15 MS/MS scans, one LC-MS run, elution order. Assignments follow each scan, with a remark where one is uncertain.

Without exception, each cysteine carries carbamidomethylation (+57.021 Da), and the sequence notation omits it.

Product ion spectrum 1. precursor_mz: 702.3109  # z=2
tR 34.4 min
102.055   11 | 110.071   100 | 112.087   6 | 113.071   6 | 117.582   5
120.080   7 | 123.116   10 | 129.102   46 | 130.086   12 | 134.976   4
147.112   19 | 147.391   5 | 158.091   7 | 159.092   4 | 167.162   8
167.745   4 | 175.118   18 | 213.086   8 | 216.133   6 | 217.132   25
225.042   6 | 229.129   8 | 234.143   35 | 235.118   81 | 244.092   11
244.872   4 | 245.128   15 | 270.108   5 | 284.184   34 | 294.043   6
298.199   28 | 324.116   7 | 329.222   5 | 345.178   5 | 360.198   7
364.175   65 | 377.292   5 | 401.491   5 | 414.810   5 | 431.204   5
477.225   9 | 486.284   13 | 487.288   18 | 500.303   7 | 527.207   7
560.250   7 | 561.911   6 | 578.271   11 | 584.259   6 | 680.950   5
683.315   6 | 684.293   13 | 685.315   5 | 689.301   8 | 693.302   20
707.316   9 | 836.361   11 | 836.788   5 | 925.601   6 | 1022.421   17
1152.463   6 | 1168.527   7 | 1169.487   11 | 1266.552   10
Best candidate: HPFWEETNESK
Posterior probability: 0.99
Assignments: 102.055 [imm E] | 110.071 [imm H] | 120.080 [imm F] | 129.102 [y1-H2O] | 130.086 [y1-NH3] | 147.112 [y1] | 159.092 [imm W] | 216.133 [y2-H2O] | 217.132 [int. PF-CO] | 234.143 [y2] | 235.118 [b2] | 244.092 [int. NE] | 245.128 [int. PF] | 345.178 [y3-H2O] | 364.175 [b3-H2O] | 431.204 [int. PFW] | 477.225 [y4] | 560.250 [int. PFWE] | 578.271 [y5] | 689.301 [y6-H2O] | 693.302 [p-H2O++] | 707.316 [y6] | 836.361 [y7] | 1152.463 [b9-H2O] | 1266.552 [y10]

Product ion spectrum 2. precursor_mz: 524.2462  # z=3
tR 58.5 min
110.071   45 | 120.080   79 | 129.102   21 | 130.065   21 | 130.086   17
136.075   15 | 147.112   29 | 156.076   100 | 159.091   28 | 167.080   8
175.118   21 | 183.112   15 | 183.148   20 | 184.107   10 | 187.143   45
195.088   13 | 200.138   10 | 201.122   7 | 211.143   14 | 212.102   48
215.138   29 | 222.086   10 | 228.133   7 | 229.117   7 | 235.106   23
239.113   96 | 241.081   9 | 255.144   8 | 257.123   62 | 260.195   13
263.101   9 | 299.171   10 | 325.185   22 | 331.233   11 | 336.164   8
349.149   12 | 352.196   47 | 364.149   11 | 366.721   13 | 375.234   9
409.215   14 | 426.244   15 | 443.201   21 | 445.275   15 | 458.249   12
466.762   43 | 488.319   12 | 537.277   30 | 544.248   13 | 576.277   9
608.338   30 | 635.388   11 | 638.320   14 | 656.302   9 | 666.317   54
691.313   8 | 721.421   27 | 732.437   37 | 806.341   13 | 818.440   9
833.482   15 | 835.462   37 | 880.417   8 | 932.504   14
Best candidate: THIGQEVDFTWTH
Posterior probability: 0.99
Assignments: 110.071 [imm H] | 120.080 [imm F] | 156.076 [y1] | 159.091 [imm W] | 201.122 [int. EV-CO] | 229.117 [int. EV] | 235.106 [int. DF-CO] | 239.113 [b2] | 257.123 [y2] | 263.101 [int. DF] | 299.171 [int. IGQ] | 352.196 [b3] | 364.149 [int. DFT] | 409.215 [b4] | 443.201 [y3] | 537.277 [b5] | 544.248 [y4] | 638.320 [a6] | 666.317 [b6] | 691.313 [y5] | 806.341 [y6] | 880.417 [b8]

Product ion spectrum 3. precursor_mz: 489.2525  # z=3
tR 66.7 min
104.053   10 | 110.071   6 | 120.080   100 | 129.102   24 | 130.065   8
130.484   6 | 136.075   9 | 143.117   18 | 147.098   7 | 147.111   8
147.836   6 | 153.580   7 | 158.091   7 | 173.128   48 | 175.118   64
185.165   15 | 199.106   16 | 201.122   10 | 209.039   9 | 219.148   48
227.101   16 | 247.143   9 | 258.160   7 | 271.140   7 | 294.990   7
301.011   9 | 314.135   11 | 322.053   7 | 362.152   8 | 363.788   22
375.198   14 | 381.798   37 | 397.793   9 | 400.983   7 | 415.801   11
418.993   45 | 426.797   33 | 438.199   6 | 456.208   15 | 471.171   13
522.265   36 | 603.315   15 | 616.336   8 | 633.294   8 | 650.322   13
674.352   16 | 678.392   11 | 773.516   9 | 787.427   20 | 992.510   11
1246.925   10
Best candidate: FVPESAAIQFAER via the M+1 peak
Posterior probability: 0.99
Assignments: 120.080 [imm F] | 158.091 [y1-NH3] | 175.118 [y1] | 219.148 [a2] | 247.143 [b2] | 314.135 [int. PES] | 375.198 [y3] | 456.208 [int. PESAA] | 522.265 [y4] | 633.294 [y5-NH3] | 650.322 [y5] | 992.510 [y9]

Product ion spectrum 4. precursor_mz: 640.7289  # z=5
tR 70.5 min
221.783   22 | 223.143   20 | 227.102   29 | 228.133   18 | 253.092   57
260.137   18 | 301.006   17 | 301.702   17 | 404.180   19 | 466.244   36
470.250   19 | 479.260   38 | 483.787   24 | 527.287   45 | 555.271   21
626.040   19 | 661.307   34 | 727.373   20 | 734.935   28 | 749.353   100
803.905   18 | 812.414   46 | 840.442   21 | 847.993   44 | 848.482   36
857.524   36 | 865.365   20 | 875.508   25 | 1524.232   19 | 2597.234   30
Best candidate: LLHDPLTTFLSEREPKPDTMKPADYQR via the M+1 peak
Posterior probability: 0.60
Assignments: 466.244 [y3] | 479.260 [b4] | 555.271 [y9++] | 661.307 [y11++] | 749.353 [y6]

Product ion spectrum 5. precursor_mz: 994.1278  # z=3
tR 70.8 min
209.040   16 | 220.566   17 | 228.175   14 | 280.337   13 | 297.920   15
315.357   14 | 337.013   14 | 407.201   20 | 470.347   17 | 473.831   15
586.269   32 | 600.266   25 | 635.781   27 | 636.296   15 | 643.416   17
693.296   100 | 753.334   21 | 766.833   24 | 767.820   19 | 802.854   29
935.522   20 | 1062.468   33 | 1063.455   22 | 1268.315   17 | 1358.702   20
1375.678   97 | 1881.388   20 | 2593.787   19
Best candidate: SYRPMPSEGGHADFAPNNDYEIELLR via the M+2 peak
Posterior probability: 0.90
Assignments: 407.201 [b3] | 600.266 [b11++] | 635.781 [b12++] | 643.416 [y5] | 693.296 [b13++] | 766.833 [b14++] | 935.522 [y7] | 1062.468 [b10] | 1375.678 [y11]

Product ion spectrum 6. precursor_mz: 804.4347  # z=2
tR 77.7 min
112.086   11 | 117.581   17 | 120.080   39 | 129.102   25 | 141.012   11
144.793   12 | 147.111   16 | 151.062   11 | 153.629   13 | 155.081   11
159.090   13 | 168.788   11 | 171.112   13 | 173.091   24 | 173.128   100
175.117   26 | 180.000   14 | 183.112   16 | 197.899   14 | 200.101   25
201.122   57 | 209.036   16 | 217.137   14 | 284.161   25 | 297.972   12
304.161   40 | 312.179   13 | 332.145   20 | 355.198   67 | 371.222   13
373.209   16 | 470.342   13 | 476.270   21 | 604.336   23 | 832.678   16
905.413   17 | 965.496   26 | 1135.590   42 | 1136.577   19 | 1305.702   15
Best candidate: TVTAVGLFVDQSELK via the M+1 peak
Posterior probability: 0.99
Assignments: 120.080 [imm F] | 129.102 [y1-H2O] | 147.111 [y1] | 155.081 [int. TA-H2O] | 171.112 [int. AV] | 173.091 [int. TA] | 173.128 [a2] | 183.112 [b2-H2O] | 201.122 [b2] | 284.161 [b3-H2O] | 355.198 [b4-H2O] | 371.222 [y3-H2O] | 373.209 [b4] | 476.270 [y4] | 604.336 [y5] | 965.496 [y8] | 1135.590 [y10] | 1305.702 [y12]

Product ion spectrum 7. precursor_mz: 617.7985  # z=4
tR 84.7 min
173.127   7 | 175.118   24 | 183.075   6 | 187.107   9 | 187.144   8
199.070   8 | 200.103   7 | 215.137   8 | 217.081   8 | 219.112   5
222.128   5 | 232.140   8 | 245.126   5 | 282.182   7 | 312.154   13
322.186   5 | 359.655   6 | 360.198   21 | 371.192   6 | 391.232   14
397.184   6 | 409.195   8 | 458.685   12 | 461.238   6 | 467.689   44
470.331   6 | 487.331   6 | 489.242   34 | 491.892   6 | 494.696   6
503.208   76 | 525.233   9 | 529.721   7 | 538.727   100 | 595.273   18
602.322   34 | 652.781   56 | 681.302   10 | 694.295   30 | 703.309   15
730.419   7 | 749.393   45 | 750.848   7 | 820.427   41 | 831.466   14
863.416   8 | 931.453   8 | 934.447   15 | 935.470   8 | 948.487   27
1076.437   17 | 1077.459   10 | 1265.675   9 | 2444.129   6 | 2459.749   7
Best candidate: RHDHGDTDAAIDTLQAFLEQGR via the M+2 peak
Posterior probability: 0.99
Assignments: 175.118 [y1] | 187.144 [int. TL-CO] | 199.070 [int. DT-H2O] | 200.103 [int. QA] | 215.137 [int. TL] | 217.081 [int. DT] | 219.112 [int. AF] | 232.140 [y2] | 245.126 [y4++] | 359.655 [b6++] | 360.198 [y3] | 371.192 [int. LEQ] | 397.184 [b11+++] | 409.195 [b3] | 458.685 [b8-H2O++] | 461.238 [int. AFLE] | 467.689 [b8++] | 489.242 [y4] | 494.696 [b9-NH3++] | 503.208 [b9++] | 529.721 [b10-H2O++] | 538.727 [b10++] | 595.273 [b11++] | 602.322 [y5] | 652.781 [b12++] | 694.295 [b13-H2O++] | 703.309 [b13++] | 749.393 [y6] | 750.848 [b14-H2O++] | 820.427 [y7] | 931.453 [y8-NH3] | 948.487 [y8] | 1076.437 [b10]

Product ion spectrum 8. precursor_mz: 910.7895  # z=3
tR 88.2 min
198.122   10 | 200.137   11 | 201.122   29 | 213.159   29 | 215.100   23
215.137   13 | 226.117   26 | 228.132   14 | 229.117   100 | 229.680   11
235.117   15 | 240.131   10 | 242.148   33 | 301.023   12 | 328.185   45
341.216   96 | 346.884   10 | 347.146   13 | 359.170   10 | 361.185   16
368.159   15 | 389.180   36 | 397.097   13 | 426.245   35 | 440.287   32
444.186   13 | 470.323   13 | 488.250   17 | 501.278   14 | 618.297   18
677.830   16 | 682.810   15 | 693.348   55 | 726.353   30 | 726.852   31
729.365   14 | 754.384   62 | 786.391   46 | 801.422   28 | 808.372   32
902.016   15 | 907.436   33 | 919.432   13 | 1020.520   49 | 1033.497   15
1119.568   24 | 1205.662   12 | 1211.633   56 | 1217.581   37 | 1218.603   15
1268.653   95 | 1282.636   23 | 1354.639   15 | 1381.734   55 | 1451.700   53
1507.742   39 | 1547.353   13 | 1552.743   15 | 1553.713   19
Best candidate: VEVLQQFGYLTPHGQLTAEGEWAR via the M+1 peak
Posterior probability: 0.85
Assignments: 201.122 [a2] | 229.117 [b2] | 328.185 [b3] | 341.216 [int. VLQ] | 368.159 [int. FGY] | 444.186 [int. GEWA] | 618.297 [y5] | 677.830 [y12++] | 726.353 [y13++] | 726.852 [y13++ iso1] | 919.432 [y8] | 1217.581 [y11] | 1354.639 [y12] | 1451.700 [y13] | 1552.743 [y14]

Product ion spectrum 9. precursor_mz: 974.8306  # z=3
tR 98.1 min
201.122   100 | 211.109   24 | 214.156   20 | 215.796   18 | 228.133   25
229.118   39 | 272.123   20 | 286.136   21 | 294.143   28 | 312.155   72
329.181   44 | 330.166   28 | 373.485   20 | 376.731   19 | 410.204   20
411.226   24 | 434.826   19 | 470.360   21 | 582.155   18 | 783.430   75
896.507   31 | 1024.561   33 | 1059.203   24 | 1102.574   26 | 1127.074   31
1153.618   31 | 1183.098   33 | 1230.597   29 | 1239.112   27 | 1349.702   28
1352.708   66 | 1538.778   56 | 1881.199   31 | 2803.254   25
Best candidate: EVTVQLGDADVQKWAQEQLGMIAVHR via the M+1 peak
Posterior probability: 0.85
Assignments: 201.122 [a2] | 211.109 [b2-H2O] | 228.133 [int. VQ] | 229.118 [b2] | 312.155 [b3-H2O] | 329.181 [int. TVQ] | 330.166 [b3] | 411.226 [b4-H2O] | 783.430 [y7] | 896.507 [y8] | 1024.561 [y9] | 1153.618 [y10] | 1183.098 [y21++] | 1352.708 [y12] | 1538.778 [y13]

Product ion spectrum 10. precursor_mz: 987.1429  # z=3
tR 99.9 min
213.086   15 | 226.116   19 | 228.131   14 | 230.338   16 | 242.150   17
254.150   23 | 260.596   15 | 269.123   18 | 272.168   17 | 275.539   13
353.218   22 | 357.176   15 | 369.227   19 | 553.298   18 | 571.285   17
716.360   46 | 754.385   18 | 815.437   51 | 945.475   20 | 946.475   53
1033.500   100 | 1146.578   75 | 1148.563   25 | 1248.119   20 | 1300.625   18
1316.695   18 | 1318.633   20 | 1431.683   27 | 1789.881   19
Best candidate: LAVESAPN[Deamidated]GMLMANQDGIISMVNGQIER
Posterior probability: 0.45
Also possible: LAVESAPNGMLMAN[Deamidated]QDGIISMVNGQIER 0.10
Assignments for the first candidate: 213.086 [int. PN[Deamidated]] | 242.150 [int. QI] | 553.298 [b6-H2O] | 716.360 [y6] | 815.437 [y7] | 946.475 [y8] | 1033.500 [y9] | 1146.578 [y10] | 1316.695 [y12]

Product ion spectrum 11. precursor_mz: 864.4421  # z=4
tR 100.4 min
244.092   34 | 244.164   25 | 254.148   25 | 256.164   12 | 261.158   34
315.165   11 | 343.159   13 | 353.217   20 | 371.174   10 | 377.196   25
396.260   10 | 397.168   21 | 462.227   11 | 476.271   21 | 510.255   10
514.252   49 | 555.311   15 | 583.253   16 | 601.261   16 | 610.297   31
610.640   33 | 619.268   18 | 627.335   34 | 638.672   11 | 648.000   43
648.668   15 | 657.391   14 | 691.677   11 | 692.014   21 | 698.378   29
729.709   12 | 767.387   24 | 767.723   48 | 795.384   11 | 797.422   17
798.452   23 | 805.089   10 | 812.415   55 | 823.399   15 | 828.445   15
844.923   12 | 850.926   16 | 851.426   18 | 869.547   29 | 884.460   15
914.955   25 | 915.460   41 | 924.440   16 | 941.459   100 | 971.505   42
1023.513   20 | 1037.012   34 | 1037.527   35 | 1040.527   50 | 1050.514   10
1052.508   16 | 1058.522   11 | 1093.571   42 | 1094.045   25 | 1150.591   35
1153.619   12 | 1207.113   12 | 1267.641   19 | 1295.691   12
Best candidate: IAAPTRPISADTTHMHQLMLNLVENALHAMR via the M+2 peak
Posterior probability: 0.95
Assignments: 244.092 [int. EN] | 256.164 [b3] | 343.159 [int. VEN] | 353.217 [b4] | 377.196 [y3] | 462.227 [y8-H2O++] | 514.252 [y4] | 610.297 [b17+++] | 627.335 [y5] | 648.000 [b18+++] | 691.677 [b19+++] | 692.014 [b19+++ iso1] | 698.378 [y6] | 767.387 [b21+++] | 767.723 [b21+++ iso1] | 795.384 [y7-NH3] | 805.089 [b22+++] | 812.415 [y7] | 850.926 [b16++] | 851.426 [b16++ iso1] | 914.955 [b17++] | 915.460 [b17++ iso1] | 924.440 [y8-NH3] | 941.459 [y8] | 971.505 [b18++] | 1023.513 [y9-NH3] | 1037.012 [b19++] | 1040.527 [y9] | 1093.571 [b20++] | 1150.591 [b21++] | 1153.619 [y10] | 1207.113 [b22++] | 1267.641 [y11] | 1295.691 [b13]

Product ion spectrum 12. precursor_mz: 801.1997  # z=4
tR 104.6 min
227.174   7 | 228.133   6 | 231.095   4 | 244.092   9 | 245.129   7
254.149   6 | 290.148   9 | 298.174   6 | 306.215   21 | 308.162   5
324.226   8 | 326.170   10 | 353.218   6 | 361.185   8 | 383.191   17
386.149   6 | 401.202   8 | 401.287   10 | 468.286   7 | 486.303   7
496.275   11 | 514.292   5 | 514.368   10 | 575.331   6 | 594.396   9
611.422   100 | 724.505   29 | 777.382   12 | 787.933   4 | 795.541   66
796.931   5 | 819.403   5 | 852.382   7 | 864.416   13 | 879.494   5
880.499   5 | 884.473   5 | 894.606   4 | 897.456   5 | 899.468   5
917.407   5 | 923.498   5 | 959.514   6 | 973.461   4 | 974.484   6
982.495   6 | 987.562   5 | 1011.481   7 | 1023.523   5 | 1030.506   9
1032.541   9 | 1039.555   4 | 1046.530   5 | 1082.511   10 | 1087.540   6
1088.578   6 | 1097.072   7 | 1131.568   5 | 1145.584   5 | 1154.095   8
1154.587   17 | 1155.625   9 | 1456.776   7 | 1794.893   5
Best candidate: ETIGIVFQAFHLVHGLTAEENVALPLLLR via the M+1 peak
Posterior probability: 0.90
Assignments: 227.174 [int. LL] | 231.095 [b2] | 244.092 [int. EN] | 306.215 [y5++] | 324.226 [int. LPL] | 326.170 [b3-H2O] | 383.191 [b4-H2O] | 401.202 [b4] | 401.287 [y3] | 496.275 [b5-H2O] | 514.292 [b5] | 514.368 [y4] | 594.396 [y5-NH3] | 611.422 [y5] | 724.505 [y6] | 787.933 [b14-H2O++] | 795.541 [y7] | 796.931 [b14++] | 894.606 [y8] | 923.498 [b17-H2O++] | 959.514 [b9] | 1032.541 [b19++] | 1088.578 [b10-H2O] | 1097.072 [b20++] | 1145.584 [b21-NH3++] | 1154.095 [b21++] | 1154.587 [b21++ iso1]

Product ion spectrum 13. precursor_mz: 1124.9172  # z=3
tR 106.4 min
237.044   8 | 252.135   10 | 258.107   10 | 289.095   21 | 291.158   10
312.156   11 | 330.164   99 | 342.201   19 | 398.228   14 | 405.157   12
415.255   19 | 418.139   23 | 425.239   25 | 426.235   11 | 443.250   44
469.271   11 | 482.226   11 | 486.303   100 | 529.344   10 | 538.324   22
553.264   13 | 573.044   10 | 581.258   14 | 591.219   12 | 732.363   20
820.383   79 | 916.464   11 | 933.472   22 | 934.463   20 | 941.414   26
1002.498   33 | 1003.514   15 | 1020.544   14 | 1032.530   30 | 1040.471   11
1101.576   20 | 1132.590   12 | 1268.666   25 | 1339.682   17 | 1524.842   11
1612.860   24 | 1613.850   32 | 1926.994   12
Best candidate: TLDLLVCQ[Deamidated]ELFLTETAALAHVVLPAASSMEK via the M+1 peak
Posterior probability: 0.55
Also possible: TLDLLVCQELFLTETAALAHVVLPAASSMEK via the M+2 peak 0.35
Deamidation and a 13C precursor both add about 1 Da.
Assignments for the first candidate: 312.156 [b3-H2O] | 330.164 [b3] | 342.201 [int. LDL] | 415.255 [a4] | 425.239 [b4-H2O] | 443.250 [b4] | 538.324 [b5-H2O] | 581.258 [y5] | 820.383 [y8] | 933.472 [y9] | 1032.530 [y10] | 1268.666 [y12] | 1339.682 [y13]

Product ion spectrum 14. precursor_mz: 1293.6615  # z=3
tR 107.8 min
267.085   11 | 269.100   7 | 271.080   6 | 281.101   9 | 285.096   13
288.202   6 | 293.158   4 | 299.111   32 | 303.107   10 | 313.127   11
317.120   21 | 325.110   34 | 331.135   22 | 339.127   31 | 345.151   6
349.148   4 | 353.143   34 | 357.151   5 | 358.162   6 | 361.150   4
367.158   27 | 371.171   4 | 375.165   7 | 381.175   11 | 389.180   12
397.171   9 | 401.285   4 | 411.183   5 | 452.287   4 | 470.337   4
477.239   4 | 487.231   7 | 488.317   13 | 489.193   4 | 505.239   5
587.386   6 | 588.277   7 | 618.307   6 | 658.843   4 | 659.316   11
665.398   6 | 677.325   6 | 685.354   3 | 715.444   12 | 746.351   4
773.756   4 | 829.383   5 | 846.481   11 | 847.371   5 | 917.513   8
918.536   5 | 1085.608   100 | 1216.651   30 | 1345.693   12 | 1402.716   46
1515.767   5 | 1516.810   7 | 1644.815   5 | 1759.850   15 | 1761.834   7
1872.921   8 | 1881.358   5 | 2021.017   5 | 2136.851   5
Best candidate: GAFTGATASTPGLIAAAAGGTLFLDELGEMPAAMQVSLLR via the M+2 peak
Posterior probability: 0.90
Assignments: 288.202 [y2] | 358.162 [int. LDE] | 371.171 [int. MPAA] | 401.285 [y3] | 452.287 [int. PGLIA] | 487.231 [b6-H2O] | 488.317 [y4] | 505.239 [b6] | 587.386 [y5] | 588.277 [b7-H2O] | 659.316 [b8-H2O] | 677.325 [b8] | 715.444 [y6] | 746.351 [b9-H2O] | 846.481 [y7] | 917.513 [y8] | 1085.608 [y10] | 1216.651 [y11] | 1345.693 [y12] | 1402.716 [y13] | 1759.850 [y16]

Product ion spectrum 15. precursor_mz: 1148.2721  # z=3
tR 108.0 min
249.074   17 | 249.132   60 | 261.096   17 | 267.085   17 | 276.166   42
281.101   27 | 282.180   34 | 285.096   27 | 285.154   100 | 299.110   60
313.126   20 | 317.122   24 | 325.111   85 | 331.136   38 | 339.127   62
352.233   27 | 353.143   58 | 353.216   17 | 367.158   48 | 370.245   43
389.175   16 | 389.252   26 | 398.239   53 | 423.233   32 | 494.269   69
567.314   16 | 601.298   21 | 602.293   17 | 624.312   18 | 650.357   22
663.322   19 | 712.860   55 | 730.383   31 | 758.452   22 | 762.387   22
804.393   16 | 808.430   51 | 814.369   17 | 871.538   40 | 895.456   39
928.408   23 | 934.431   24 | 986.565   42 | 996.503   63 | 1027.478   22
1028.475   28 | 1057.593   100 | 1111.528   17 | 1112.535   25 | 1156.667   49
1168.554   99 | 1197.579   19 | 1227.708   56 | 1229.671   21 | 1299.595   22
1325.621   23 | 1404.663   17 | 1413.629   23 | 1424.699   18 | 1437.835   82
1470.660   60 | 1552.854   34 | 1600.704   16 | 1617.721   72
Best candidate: ALATDPSFMLLDEPFAGIDPIAVADIQQIITR via the M+1 peak
Posterior probability: 0.90
Assignments: 276.166 [y2] | 282.180 [int. PIA] | 389.252 [y3] | 567.314 [int. PIAVAD] | 601.298 [int. PFAGID] | 758.452 [y6] | 871.538 [y7] | 934.431 [b9] | 986.565 [y8] | 1057.593 [y9] | 1156.667 [y10] | 1227.708 [y11] | 1404.663 [b13] | 1437.835 [y13] | 1552.854 [y14]

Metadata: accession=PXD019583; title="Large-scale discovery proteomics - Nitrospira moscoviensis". Source organism: Nitrospira moscoviensis. The sample: run type: fraction series; strain: M-1; genome: NZ_CP011801.1; material: cells; medium: NOB mineral salts medium with nitrite; setting: membrane bioreactor, steady state; extract: soluble protein fraction, high pH reversed-phase fractionated; fraction: high pH fraction 8. Enzymatic digestion was performed using trypsin. The instrument was Q Exactive.